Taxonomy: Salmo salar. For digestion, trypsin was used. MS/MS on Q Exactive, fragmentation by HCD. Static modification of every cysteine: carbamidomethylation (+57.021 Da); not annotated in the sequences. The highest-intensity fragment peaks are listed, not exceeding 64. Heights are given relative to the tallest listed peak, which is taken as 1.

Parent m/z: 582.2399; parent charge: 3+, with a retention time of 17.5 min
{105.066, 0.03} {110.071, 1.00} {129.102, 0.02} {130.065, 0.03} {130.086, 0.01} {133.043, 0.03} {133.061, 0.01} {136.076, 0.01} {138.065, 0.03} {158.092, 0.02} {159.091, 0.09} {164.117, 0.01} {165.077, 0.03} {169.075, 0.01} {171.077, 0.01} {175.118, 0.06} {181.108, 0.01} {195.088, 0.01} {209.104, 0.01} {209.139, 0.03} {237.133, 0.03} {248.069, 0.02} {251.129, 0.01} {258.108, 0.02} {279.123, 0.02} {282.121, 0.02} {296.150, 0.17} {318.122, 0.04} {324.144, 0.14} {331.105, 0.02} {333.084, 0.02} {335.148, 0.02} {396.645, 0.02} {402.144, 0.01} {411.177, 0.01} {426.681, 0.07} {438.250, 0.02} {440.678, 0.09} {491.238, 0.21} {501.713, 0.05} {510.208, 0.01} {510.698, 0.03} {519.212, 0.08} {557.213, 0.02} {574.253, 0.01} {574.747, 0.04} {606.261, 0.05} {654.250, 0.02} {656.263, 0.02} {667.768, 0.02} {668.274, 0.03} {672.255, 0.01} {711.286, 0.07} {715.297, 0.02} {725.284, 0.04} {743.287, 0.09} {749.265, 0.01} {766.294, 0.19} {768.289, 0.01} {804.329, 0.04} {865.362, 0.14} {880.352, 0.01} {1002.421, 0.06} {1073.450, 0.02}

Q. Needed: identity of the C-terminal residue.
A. R, arginine.

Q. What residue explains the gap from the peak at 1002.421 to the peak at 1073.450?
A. The spacing of 71.029 matches alanine (A), whose residue mass is 71.037.

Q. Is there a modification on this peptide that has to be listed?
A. Nope.

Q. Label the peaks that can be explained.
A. 110.071 [imm(H)]; 133.043 [imm(C(cam))]; 158.092 [y1-NH3]; 159.091 [imm(W)]; 175.118 [y1]; 181.108 [int AH-CO]; 209.104 [int AH]; 209.139 [int HV-CO]; 237.133 [int HV]; 248.069 [int SC]; 296.150 [a2]; 318.122 [y2-NH3]; 324.144 [b2]; 333.084 [int CDG]; 335.148 [y2]; 411.177 [b3]; 440.678 [b7²⁺]; 491.238 [y4]; 501.713 [y8²⁺]; 606.261 [y5]; 654.250 [b5-H2O]; 667.768 [y11²⁺]; 668.274 [y11²⁺ M+1]; 672.255 [b5]; 711.286 [y12²⁺]; 715.297 [a6]; 725.284 [b6-H2O]; 743.287 [b6]; 749.265 [y6-NH3]; 766.294 [y6]; 804.329 [y13²⁺]; 865.362 [y7]; 880.352 [b7]; 1002.421 [y8]; 1073.450 [y9]

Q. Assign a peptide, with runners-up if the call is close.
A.
- HWSCTAHVCDGVCR (99%)

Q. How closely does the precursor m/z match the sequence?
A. m/z (calc) = 582.2415; error = -2.8 ppm.

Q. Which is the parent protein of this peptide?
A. von Willebrand factor (vwf, A0ABM3CDC4), residues 854 to 867.

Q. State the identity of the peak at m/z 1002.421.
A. The peak at m/z 1002.421 comes from y8, that is, the last 8 residues (HVCDGVCR), charge 1+.

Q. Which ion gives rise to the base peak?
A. The m/z 110.071 peak is imm(H), meaning the immonium ion of histidine.